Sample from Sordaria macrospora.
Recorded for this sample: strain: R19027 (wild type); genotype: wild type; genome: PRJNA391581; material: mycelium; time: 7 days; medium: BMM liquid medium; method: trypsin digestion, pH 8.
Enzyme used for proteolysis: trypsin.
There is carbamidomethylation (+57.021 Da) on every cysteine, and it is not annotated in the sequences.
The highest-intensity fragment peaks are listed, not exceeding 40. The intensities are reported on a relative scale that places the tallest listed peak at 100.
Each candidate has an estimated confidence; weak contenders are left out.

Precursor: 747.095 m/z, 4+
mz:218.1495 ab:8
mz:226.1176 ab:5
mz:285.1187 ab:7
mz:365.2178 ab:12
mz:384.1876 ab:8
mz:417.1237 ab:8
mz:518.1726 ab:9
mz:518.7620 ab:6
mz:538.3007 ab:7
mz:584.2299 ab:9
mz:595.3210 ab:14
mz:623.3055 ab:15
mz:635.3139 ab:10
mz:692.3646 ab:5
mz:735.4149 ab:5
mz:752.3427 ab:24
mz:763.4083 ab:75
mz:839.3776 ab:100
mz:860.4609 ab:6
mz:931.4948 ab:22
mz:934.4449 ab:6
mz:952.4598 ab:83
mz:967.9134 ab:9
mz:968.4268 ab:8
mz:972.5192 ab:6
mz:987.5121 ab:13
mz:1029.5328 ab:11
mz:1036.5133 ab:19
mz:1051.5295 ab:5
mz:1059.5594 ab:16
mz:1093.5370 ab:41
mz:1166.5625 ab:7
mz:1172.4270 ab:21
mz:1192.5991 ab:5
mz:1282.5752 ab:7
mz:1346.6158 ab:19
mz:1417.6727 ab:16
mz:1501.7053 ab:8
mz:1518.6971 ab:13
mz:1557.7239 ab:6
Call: KPSGPAGPAPAGAGDDATGEDDVLSEEEFAK
Reliability: 99%
PTMs: none
Molecular formula: C126H193N33O51
Theoretical neutral mass: 2984.3523 Da
Share of listed intensity explained: 73%
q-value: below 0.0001
From protein: PEX19 protein (SMACR_05585, A0A8S8ZGQ8)
Location: 57-87
Peak assignments: y2 = 218.1495; internal-GPA = 226.1176; y3 = 365.2178; internal-GEDD = 417.1237; b6 = 538.3007; b7 = 595.3210; y5 = 623.3055; b8 = 692.3646; a9 = 735.4149; y6 = 752.3427; b9 = 763.4083; y7 = 839.3776; b10 = 860.4609; b11 = 931.4948; y8-18 = 934.4449; y8 = 952.4598; b22(2+) = 967.9134; y9 = 1051.5295; b13 = 1059.5594; y10 = 1166.5625; b16 = 1346.6158; b17 = 1417.6727; b18-17 = 1501.7053; b18 = 1518.6971; b19-18 = 1557.7239